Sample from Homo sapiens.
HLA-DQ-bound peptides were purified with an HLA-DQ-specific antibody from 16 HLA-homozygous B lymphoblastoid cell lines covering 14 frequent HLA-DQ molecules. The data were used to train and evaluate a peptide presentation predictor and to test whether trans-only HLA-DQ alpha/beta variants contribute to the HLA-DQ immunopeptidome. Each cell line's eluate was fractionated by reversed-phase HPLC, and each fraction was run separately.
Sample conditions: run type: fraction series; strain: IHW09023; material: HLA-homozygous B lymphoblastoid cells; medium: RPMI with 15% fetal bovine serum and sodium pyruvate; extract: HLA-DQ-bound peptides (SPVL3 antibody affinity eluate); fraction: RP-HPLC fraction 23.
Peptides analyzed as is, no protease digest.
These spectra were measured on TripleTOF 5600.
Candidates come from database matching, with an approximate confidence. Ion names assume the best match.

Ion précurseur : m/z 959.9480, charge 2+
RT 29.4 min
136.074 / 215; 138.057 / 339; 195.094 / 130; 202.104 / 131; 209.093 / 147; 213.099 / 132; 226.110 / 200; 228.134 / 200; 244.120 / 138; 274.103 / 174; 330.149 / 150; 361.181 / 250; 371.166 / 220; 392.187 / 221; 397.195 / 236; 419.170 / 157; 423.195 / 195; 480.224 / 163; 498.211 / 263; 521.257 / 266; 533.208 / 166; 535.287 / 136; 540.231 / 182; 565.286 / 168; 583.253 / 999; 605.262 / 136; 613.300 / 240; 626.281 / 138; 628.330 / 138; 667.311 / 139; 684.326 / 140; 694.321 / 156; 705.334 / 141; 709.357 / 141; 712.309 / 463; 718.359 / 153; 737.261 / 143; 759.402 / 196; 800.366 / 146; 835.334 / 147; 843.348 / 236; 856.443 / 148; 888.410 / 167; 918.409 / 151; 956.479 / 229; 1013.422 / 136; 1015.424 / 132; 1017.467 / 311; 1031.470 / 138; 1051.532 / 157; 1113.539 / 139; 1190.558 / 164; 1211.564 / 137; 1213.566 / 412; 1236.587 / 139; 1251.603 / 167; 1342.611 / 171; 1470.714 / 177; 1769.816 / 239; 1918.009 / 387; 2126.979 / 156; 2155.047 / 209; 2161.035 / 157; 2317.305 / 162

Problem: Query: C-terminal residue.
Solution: Methionine, M.

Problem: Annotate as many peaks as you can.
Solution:
* 136.074 = Y immonium
* 209.093 = b_2
* 583.253 = b_5
* 712.309 = b_6
* 800.366 = b_13(2+)
* 835.334 = y_7
* 843.348 = b_7
* 1190.558 = y_10-NH3
* 1213.566 = b_10
* 1342.611 = b_11
* 1470.714 = b_12
* 1769.816 = b_15

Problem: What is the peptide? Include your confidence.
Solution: [Gln->pyro-Glu]-QPPNYEMLKEEQEVAM
How sure: very high

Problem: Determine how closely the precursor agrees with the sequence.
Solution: m/z calculated: 959.9317. Resulting error: +17.0 ppm.